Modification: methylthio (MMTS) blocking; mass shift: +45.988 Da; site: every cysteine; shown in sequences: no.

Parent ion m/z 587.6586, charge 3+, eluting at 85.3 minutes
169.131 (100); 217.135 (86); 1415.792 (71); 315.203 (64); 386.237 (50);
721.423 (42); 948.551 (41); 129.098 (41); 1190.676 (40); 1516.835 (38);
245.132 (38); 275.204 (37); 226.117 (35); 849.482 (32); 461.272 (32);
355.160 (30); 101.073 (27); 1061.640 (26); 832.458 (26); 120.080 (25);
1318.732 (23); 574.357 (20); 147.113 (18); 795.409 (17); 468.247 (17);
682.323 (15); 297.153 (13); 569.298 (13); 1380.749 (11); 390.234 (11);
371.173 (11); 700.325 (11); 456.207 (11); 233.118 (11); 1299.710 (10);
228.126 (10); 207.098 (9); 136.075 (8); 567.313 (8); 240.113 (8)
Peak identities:
- y_1 +K, 147.11
- y_2 +K, 275.20
- y_3 +D, 390.23
- y_4 +A, 461.27
- y_5 +I, 574.36
- y_6 +F, 721.42
- y_7 +Q, 849.48
- y_8 +V, 948.55
- y_9 +I, 1061.64
- y_10 +E, 1190.68
- y_11 +Q, 1318.73
- y_12 +P, 1415.79
- y_13 +T, 1516.84
- b_2 +LM, 245.13
- b_6, 700.33
- y_7-NH3, 832.46
- b_6-H2O, 682.32
- b_7-H2O, 795.41
- a_2, 217.14
- int. PQ, 226.12
- int. PQE, 355.16
- int. TPQE, 456.21
- int. PQEI, 468.25
- int. PQEIV, 567.31
- Imm-F, 120.08
First choice: LMTPQEIVQFIADKK
Posterior probability: 99%
Calculated mass: 1759.9542 Da; Precursor error: -0.2 ppm; Bond coverage: 13 of 14; Precursor neutral mass: 1759.954 Da; Order taken from the database: L1-M2

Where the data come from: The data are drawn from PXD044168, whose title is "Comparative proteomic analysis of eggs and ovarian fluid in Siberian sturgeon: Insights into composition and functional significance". The biological material was derived from Acipenser baerii. Digestion enzyme: trypsin. For these measurements the instrument was Orbitrap Exploris 480.